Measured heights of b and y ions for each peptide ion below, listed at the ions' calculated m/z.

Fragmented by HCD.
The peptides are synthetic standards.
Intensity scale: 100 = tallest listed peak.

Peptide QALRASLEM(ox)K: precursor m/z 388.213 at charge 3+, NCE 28
• 147.113=100 "y1"
• 200.103=5 "b2"
• 268.641=6 "y4 2+"
• 294.148=65 "y2"
• 312.157=2 "y5 2+"
• 347.676=3 "y6 2+"
• 423.191=31 "y3"
• 425.726=55 "y7 2+"
• 435.246=6 "b8 2+"
• 482.268=54 "y8 2+"
• 508.763=18 "b9 2+"
• 517.787=34 "y9 2+"
• 536.275=47 "y4"
• 540.325=4 "b5"
• 623.307=15 "y5"
• 694.344=10 "y6"
• 869.484=3 "b8"

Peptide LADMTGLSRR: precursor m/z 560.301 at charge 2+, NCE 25
• 175.119=17 "y1"
• 185.128=5 "b2"
• 300.155=10 "b3"
• 345.206=2 "y6 2+"
• 410.727=100 "y7 2+"
• 418.252=2 "y3"
• 431.196=2 "b4"
• 468.240=15 "y8 2+"
• 503.759=6 "y9 2+"
• 588.358=5 "y5"
• 689.405=5 "y6"
• 820.446=2 "y7"
• 935.473=2 "y8"
• 945.482=10 "b9"

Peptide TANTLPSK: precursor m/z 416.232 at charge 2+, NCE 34
• 147.113=31 "y1"
• 173.092=30 "b2"
• 234.145=17 "y2"
• 287.135=5 "b3"
• 331.198=100 "y3"
• 444.282=5 "y4"
• 659.372=18 "y6"

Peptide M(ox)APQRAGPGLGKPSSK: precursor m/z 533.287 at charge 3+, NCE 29
• 147.113=1 "y1"
• 219.080=13 "b2"
• 234.145=1 "y2"
• 300.650=1 "b5 2+"
• 302.177=1 "y6 2+"
• 336.168=1 "b6 2+"
• 358.719=1 "y7 2+"
• 364.679=2 "b7 2+"
• 418.230=5 "y4"
• 435.756=4 "y9 2+"
• 441.716=2 "b9 2+"
• 464.267=1 "y10 2+"
• 498.258=1 "b10 2+"
• 526.769=1 "b11 2+"
• 546.325=1 "y5"
• 577.836=2 "y12 2+"
• 600.292=1 "b5"
• 603.346=4 "y6"
• 641.865=2 "y13 2+"
• 671.329=1 "b6"
• 682.859=1 "b14 2+"
• 690.391=100 "y14 2+"
• 716.430=1 "y7"
• 725.910=7 "y15 2+"
• 728.351=4 "b7"
• 773.452=2 "y8"
• 870.504=1 "y9"
• 882.425=1 "b9"
• 927.526=1 "y10"
• 995.509=1 "b10"
• 998.563=1 "y11"

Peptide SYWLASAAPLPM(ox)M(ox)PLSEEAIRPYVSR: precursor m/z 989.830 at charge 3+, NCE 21
• 251.103=1 "b2"
• 389.222=1 "y6 2+"
• 437.182=7 "b3"
• 481.283=1 "y8 2+"
• 550.266=6 "b4"
• 621.303=7 "b5"
• 653.841=1 "y11 2+"
• 708.335=3 "b6"
• 758.910=1 "y13 2+"
• 779.372=6 "b7"
• 850.409=16 "b8"
• 947.462=1 "b9"
• 954.471=10 "y16 2+"
• 1011.013=1 "y17 2+"
• 1059.540=100 "y18 2+"
• 1060.546=53 "b10"
• 1095.058=32 "y19 2+"
• 1130.577=10 "y20 2+"
• 1174.093=16 "y21 2+"
• 1209.611=12 "y22 2+"
• 1266.153=2 "y23 2+"

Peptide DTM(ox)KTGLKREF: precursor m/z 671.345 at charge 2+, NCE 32
• 166.086=2 "y1"
• 217.082=9 "b2"
• 364.117=8 "b3"
• 425.743=3 "y7 2+"
• 451.230=15 "y3"
• 489.790=20 "y8 2+"
• 492.212=3 "b4"
• 524.284=4 "b9 2+"
• 563.308=27 "y9 2+"
• 579.325=16 "y4"
• 588.806=11 "b10 2+"
• 593.260=7 "b5"
• 613.832=35 "y10 2+"
• 692.409=9 "y5"
• 749.430=59 "y6"
• 763.365=3 "b7"
• 850.478=100 "y7"
• 978.573=35 "y8"
• 1125.609=3 "y9"

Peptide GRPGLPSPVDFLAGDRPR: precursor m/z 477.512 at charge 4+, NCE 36
• 175.119=13 "y1"
• 214.130=18 "b2"
• 214.640=14 "y3 2+"
• 241.148=5 "b5 2+"
• 272.172=23 "y2"
• 289.674=21 "b6 2+"
• 311.175=5 "y8 3+"
• 311.183=5 "b3"
• 333.190=5 "b7 2+"
• 336.183=8 "y6 2+"
• 368.204=18 "b4"
• 392.725=14 "y7 2+"
• 414.891=8 "y11 3+"
• 428.273=33 "y3"
• 466.259=67 "y8 2+"
• 481.288=100 "b5"
• 523.773=62 "y9 2+"
• 573.307=28 "y10 2+"
• 600.321=5 "y5"
• 621.833=65 "y11 2+"
• 665.373=38 "b7"
• 671.358=22 "y6"
• 713.875=6 "y13 2+"
• 784.442=8 "y7"
• 931.511=6 "y8"

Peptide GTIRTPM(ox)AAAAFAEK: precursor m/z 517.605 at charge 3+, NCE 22
• 147.113=2 "y1"
• 159.076=13 "b2"
• 276.155=1 "y2"
• 313.685=5 "b6 2+"
• 318.671=1 "y6 2+"
• 347.193=2 "y3"
• 354.190=5 "y7 2+"
• 387.202=32 "b7 2+"
• 389.708=2 "y8 2+"
• 422.721=42 "b8 2+"
• 428.262=3 "b4"
• 458.239=38 "b9 2+"
• 493.758=12 "b10 2+"
• 494.261=13 "y4"
• 511.752=13 "y10 2+"
• 529.309=9 "b5"
• 562.276=5 "y11 2+"
• 565.298=22 "y5"
• 636.335=65 "y6"
• 638.329=2 "b13 2+"
• 640.327=41 "y12 2+"
• 696.869=100 "y13 2+"
• 707.372=26 "y7"
• 773.397=6 "b7"
• 778.409=32 "y8"
• 844.435=11 "b8"
• 915.472=1 "b9"
• 925.445=2 "y9"

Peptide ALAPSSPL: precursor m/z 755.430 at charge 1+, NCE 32
• 132.102=1 "y1"
• 185.128=17 "b2"
• 229.155=100 "y2"
• 256.166=14 "b3"
• 316.187=41 "y3"
• 353.218=5 "b4"
• 403.219=2 "y4"
• 440.250=1 "b5"
• 500.271=82 "y5"
• 527.282=10 "b6"
• 571.309=21 "y6"
• 624.335=1 "b7"

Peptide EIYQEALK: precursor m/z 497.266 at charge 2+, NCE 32
• 147.113=28 "y1"
• 243.134=11 "b2"
• 260.197=19 "y2"
• 294.671=2 "y5 2+"
• 331.234=28 "y3"
• 376.203=23 "y6 2+"
• 432.745=1 "y7 2+"
• 460.277=54 "y4"
• 534.256=1 "b4"
• 588.335=51 "y5"
• 663.298=1 "b5"
• 751.398=100 "y6"
• 864.483=2 "y7"

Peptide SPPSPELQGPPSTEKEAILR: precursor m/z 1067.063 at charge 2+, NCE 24
• 175.119=9 "y1"
• 185.092=15 "b2"
• 282.145=9 "b3"
• 288.203=11 "y2"
• 369.177=16 "b4"
• 472.324=8 "y4"
• 595.272=10 "b6"
• 601.367=9 "y5"
• 708.356=17 "b7"
• 836.415=34 "b8"
• 882.978=91 "y16 2+"
• 893.436=26 "b9"
• 975.021=100 "y18 2+"
• 1023.547=51 "y19 2+"
• 1143.637=6 "y10"
• 1240.690=33 "y11"
• 1297.711=61 "y12"
• 1404.664=7 "b14"
• 1425.770=18 "y13"
• 1538.854=14 "y14"
• 1661.802=5 "b16"
• 1764.949=9 "y16"
• 1851.981=6 "y17"
• 1949.034=13 "y18"